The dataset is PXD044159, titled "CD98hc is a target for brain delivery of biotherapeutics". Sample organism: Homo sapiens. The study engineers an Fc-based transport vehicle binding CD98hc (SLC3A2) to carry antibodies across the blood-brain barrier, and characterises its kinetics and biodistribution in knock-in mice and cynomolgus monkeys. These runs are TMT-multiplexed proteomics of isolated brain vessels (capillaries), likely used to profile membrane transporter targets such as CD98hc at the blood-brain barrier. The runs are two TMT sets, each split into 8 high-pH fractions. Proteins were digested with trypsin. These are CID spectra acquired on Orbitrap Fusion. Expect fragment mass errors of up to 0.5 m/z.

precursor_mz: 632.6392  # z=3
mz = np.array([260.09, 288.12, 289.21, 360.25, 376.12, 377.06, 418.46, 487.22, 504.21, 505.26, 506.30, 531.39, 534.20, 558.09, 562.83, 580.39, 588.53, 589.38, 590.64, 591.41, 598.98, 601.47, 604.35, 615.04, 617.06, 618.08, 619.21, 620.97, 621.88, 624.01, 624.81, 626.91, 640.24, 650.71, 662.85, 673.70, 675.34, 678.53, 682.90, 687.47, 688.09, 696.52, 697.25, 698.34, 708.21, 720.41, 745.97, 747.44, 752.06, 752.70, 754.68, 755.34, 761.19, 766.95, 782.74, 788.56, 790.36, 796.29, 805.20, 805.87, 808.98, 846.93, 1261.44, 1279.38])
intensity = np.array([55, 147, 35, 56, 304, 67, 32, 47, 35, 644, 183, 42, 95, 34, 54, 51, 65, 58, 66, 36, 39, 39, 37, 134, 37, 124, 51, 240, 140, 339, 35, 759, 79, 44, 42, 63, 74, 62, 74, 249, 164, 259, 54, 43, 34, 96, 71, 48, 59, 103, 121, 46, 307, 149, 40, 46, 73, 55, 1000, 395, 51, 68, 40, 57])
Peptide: TWTDFEHMETIEK[+229.1629]
Estimated confidence: 99%
PTMs: a TMT 6/10/11-plex tag on K13; Chemical formula: C82[13C]4H127N18[15N]O27S; Monoisotopic mass: 1894.8974 Da; Intensity explained: 55%; Bonds covered: 7 of 12; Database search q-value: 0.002; Source protein: Zinc finger CCCH-type antiviral protein 1 (ZC3HAV1, Q7Z2W4); Observed mass: 1894.896 Da; Order not fixed by the main ion series: T1-W2, F5-E9
Fragment matches: 260.09: a2; 288.12: b2; 360.25: y4^2+; 376.12: y1; 377.06: y1 13C; 504.21: b4; 505.26: y2; 506.30: y2 13C; 615.04: y8-17^2+; 618.08: y3; 619.21: y3 13C; 626.91: parent-18^3+; 687.47: b11-18^2+; 696.52: b11^2+ or y9^2+; 754.68: y10^2+; 761.19: b12^2+; 805.20: y11^2+